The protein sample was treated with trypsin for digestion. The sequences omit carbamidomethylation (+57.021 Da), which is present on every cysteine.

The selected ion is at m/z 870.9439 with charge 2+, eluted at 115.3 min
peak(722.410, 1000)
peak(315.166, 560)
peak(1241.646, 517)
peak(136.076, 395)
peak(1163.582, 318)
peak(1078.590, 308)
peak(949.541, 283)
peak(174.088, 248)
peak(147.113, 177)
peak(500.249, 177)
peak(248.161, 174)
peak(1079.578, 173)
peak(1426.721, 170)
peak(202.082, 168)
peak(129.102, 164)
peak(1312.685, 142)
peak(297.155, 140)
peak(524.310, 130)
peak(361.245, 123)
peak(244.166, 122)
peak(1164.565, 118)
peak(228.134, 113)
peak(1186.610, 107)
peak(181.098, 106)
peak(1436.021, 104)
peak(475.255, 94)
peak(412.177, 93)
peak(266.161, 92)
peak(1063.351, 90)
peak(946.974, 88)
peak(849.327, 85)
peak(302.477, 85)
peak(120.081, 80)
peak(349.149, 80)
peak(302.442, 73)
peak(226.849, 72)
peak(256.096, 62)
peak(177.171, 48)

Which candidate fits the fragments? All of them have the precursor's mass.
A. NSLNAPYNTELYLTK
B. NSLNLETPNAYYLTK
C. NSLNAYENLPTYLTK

NSLNAYENLPTYLTK, labeled C. b and y ions matched to peaks: 10 for A, 8 for B and 13 for C.

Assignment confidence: 99%
Annotation: y6 722.410 | b3 315.166 | y10 1241.646 | immonium Y 136.076 | y9 1078.590 | y8 949.541 | a2 174.088 | y1 147.113 | b5 500.249 | y2 248.161 | y12 1426.721 | b2 202.082 | y1-H2O 129.102 | y11 1312.685 | b3-H2O 297.155 | y4 524.310 | y3 361.245 | internal-LN 228.134 | internal-LPTY 475.255 | b4-NH3 412.177 | internal-NAY 349.149